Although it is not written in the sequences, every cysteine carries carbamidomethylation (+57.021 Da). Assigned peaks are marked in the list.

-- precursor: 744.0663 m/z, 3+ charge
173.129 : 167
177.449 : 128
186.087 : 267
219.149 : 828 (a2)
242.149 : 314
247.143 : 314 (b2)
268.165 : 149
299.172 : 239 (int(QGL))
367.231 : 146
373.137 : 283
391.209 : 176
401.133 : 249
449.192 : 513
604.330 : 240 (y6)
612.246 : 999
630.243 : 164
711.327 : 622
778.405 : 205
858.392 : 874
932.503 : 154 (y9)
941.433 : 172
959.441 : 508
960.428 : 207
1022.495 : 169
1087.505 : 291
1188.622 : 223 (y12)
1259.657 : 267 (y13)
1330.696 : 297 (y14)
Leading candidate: FVQGLLQNAAANAEAKGLDATK (prob. 0.90)
PTMs: none | Theoretical neutral mass: 2229.1753 Da | Precursor error: +0.8 ppm | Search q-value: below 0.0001 | Precursor neutral mass: 2229.177 Da

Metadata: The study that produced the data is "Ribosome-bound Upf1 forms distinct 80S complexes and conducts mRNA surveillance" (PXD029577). Origin (species): Saccharomyces cerevisiae. RNase I-digested lysates; anti-FLAG immunopurification of ribosomes; sucrose cushion pelleting; short SDS-PAGE, in-gel trypsin digestion; nanoLC C18 reversed-phase, 60 min gradient; data-dependent HCD MS/MS on Orbitrap Fusion Lumos or Q Exactive. Experimental condition: method: Orbitrap Fusion Lumos, C-terminal FLAG tag dataset. Digest: trypsin.